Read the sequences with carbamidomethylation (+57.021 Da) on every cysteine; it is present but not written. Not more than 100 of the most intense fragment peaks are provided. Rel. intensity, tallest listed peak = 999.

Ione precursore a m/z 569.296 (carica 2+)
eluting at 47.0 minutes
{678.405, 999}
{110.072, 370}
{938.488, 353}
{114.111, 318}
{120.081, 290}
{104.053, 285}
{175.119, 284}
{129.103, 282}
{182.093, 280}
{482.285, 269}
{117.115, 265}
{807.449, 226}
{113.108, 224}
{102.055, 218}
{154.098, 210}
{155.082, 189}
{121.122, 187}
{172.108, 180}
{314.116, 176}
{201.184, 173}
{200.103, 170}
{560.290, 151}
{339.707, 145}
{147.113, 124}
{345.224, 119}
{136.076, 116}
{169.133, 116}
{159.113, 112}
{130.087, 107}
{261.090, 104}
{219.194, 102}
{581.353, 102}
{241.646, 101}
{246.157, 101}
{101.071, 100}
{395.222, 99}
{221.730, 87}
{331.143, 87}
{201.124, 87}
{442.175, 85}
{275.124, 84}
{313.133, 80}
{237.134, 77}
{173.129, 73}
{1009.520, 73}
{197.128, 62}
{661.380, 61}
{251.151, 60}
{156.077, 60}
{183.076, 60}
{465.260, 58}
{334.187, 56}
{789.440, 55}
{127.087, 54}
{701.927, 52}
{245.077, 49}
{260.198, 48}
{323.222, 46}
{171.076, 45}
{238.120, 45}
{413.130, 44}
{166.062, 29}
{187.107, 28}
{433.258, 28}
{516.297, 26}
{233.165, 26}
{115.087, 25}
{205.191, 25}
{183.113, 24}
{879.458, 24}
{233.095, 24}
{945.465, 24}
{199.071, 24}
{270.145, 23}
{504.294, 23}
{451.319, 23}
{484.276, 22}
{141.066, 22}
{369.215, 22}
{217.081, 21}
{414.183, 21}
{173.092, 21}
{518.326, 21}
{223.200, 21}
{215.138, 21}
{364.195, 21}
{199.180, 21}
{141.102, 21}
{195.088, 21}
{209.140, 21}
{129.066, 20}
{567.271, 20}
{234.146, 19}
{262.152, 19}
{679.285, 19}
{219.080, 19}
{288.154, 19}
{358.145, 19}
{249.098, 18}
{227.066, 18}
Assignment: QAMEPVHVAR
Conf.: 99%
Alternative assignments: -
Calculated monoisotopic mass: 1136.5761 Da | Cleavages seen: 9 of 9 | Protein: 26S proteasome non-ATPase regulatory subunit 5 (PSMD5, Q16401) | Residues: 73-82 | Neutral mass: 1136.577 Da | Residues the ladder does not order: none
Ions assigned: 678.405 -> y6+; 110.072 -> imm. H; 938.488 -> y8+; 104.053 -> imm. M; 175.119 -> y1+; 182.093 -> b2-H2O+; 482.285 -> y4+; 807.449 -> y7+; 102.055 -> imm. E; 172.108 -> a2+; 314.116 -> b3-NH3+; 200.103 -> b2+; 560.290 -> parent-H2O++; 339.707 -> y6++; 345.224 -> y3+; 169.133 -> internal PV-CO; 261.090 -> internal ME; 581.353 -> y5+; 246.157 -> y2+; 101.071 -> a1+; 395.222 -> y7-H2O++; 331.143 -> b3+; 442.175 -> b4-H2O+; 313.133 -> b3-H2O+; 237.134 -> internal VH; 1009.520 -> y9+; 197.128 -> internal PV; 661.380 -> y6-NH3+; 183.076 -> b2-NH3+; 465.260 -> y4-NH3+; 334.187 -> internal PVH; 789.440 -> y7-H2O+; 433.258 -> internal PVHV; 233.095 -> internal ME-CO; 945.465 -> b9-H2O+; 504.294 -> internal PVHVA; 209.140 -> internal VH-CO; 358.145 -> internal MEP

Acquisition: The biological source of the sample is Homo sapiens. Experimental condition: material: kidney tissue; method: LC-MS/MS, Q Exactive HF. These are HCD spectra.